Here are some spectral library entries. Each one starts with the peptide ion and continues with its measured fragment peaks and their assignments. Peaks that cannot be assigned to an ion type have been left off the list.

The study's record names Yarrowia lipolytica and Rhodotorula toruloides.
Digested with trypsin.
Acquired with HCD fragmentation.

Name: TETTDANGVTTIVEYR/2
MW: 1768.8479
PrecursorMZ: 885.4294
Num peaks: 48
136.075 2 Imm-Y
175.119 5 y1
203.101 21 a2
213.085 4 b2-H2O
217.082 3 internal TD
231.096 33 b2
270.107 2 internal TDA-H2O
288.119 3 internal TDA
300.119 5 internal TTD-H2O
314.133 6 b3-H2O
318.128 8 internal TTD
321.153 3 y2-NH3
332.144 10 b3
338.181 25 y2
389.164 3 internal TTDA
415.180 11 b4-H2O
467.223 26 y3
530.208 11 b5-H2O
548.218 10 b5
566.292 31 y4
601.245 11 b6-H2O
619.256 6 b6
679.375 17 y5
715.292 4 b7-H2O
716.276 4 b7-NH3
733.301 4 b7
772.314 3 b8-H2O
773.293 4 b8-NH3
780.423 25 y6
790.323 4 b8
863.460 2 y7-H2O
871.374 5 b9-H2O
872.357 4 b9-NH3
876.422 14 p-H2O++
881.471 100 y7
889.394 4 b9
980.538 19 y8
1037.562 81 y9
1134.582 8 y10-NH3
1151.603 78 y10
1205.615 6 y11-NH3
1222.643 48 y11
1320.643 7 y12-NH3
1337.670 43 y12
1421.685 3 y13-NH3
1438.718 25 y13
1521.743 2 y14-H2O
1539.770 18 y14
Probability correct: 99%